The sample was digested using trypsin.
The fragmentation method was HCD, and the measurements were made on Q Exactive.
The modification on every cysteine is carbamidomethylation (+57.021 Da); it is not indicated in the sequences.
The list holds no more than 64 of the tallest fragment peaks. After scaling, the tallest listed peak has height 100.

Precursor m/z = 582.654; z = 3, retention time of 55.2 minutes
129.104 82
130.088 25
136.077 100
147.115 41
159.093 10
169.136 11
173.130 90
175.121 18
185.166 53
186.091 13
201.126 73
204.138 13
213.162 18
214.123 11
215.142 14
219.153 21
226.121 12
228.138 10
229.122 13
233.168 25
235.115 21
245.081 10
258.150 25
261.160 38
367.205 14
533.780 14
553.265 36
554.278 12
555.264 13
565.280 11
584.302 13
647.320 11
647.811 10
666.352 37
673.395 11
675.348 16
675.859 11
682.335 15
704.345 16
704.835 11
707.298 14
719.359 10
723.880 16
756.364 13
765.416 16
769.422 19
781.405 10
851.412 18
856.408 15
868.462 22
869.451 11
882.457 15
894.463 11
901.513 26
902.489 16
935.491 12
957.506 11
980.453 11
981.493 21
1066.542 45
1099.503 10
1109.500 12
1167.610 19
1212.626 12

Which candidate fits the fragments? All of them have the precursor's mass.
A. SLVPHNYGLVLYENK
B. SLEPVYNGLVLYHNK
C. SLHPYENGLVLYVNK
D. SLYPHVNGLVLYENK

A, namely SLVPHNYGLVLYENK. Series b and y, matched ions: 9 for A, 3 for B, 3 for C and 6 for D.

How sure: almost certain
Ions assigned: 147.115 (y1); 261.160 (y2); 553.265 (y4); 666.352 (y5); 765.416 (y6); 1212.626 (y10); 675.348 (y11++); 723.880 (y12++); 201.126 (b2); 129.104 (y1-H2O); 130.088 (y1-NH3); 851.412 (b8-NH3); 173.130 (a2); 682.335 (PHNYGL internal); 136.077 (imm(Y))